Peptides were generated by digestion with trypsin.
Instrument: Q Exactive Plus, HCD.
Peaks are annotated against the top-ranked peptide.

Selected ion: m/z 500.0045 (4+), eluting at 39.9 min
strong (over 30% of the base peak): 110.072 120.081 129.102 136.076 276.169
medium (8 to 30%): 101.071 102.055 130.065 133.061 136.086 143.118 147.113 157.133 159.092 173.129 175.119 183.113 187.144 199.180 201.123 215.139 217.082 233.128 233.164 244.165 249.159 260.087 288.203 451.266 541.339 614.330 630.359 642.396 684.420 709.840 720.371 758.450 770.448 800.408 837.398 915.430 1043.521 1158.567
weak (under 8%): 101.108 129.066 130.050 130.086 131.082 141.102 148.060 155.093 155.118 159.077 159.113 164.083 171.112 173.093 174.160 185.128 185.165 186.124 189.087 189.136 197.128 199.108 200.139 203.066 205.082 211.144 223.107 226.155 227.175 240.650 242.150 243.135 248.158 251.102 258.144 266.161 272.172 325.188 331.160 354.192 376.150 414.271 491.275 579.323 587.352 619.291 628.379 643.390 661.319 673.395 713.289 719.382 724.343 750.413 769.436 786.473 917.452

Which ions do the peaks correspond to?
y1 +R: 175.12
y2 +I: 288.20
y3 +Y: 451.27
y4 +Y: 614.33
y5 +W: 800.41
y6 +D: 915.43
y7 +K: 1043.52
y8 +D: 1158.57
y9^2+ +Y: 661.32
y10^2+ +P: 709.84
b2 +HK: 266.16
b5 +ELA: 579.32
int(PYD): 376.15
imm K: 101.11
imm E: 102.06
imm H: 110.07
imm Y: 136.08
imm W: 159.09

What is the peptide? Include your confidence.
{"HKELAPYDKDWYYIR": "firm"}

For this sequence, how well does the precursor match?
The error is +2.3 ppm, given a calculated m/z of 500.0034.

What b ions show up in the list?
b2 and b5.

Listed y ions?
y1, y2, y3, y4, y5, y6, y7, y8, y9 and y10.